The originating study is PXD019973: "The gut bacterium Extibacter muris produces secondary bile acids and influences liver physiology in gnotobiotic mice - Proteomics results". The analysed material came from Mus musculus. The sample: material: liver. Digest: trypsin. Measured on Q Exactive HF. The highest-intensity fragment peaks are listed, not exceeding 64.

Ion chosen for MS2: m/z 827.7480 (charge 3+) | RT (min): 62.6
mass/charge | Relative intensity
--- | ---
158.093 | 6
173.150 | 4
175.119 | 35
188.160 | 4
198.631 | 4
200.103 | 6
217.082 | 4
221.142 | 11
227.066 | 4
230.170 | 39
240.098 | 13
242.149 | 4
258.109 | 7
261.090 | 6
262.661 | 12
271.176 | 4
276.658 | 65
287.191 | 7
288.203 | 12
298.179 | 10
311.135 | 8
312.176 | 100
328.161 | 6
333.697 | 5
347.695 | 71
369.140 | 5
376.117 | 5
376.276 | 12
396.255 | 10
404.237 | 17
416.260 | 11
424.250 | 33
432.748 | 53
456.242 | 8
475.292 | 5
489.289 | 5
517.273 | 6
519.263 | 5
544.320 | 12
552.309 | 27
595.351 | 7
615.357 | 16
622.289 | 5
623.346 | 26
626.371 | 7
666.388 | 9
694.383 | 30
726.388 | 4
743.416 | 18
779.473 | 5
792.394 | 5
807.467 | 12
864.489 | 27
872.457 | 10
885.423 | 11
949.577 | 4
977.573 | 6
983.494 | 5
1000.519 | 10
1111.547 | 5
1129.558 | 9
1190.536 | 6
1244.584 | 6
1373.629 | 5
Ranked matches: {"(tmt)-GHQAALGLMEDEQEQAQQLR": "firm, 99%"}
Mods: a TMT 6/10/11-plex tag on the N-terminus | Elemental formula: C100[13C]4H170N31[15N]O36S | Explained intensity: 86% | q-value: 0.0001 | Protein: Secernin-2 (Scrn2, Q8VCA8)
Annotation:
158.093 y1-NH3
175.119 y1
200.103 QA internal
230.170 tag ion
240.098 EQ-H2O internal
242.149 QL internal
258.109 EQ internal
261.090 ME internal
271.176 y2-NH3
276.658 b3++
287.191 b1
288.203 y2
312.176 b4++
328.161 QAQ internal
347.695 b5++
376.117 MED internal
396.255 a2
404.237 b6++
416.260 y3
424.250 b2
432.748 b7++
489.289 b8++
544.320 y4
552.309 b3
595.351 a4
615.357 y5
623.346 b4
666.388 a5
694.383 b5
726.388 y6-NH3
743.416 y6
779.473 a6
807.467 b6
864.489 b7
872.457 y7
885.423 y15-H2O++
949.577 a8
977.573 b8
983.494 y8-NH3
1000.519 y8
1111.547 y9-H2O
1129.558 y9
1244.584 y10
1373.629 y11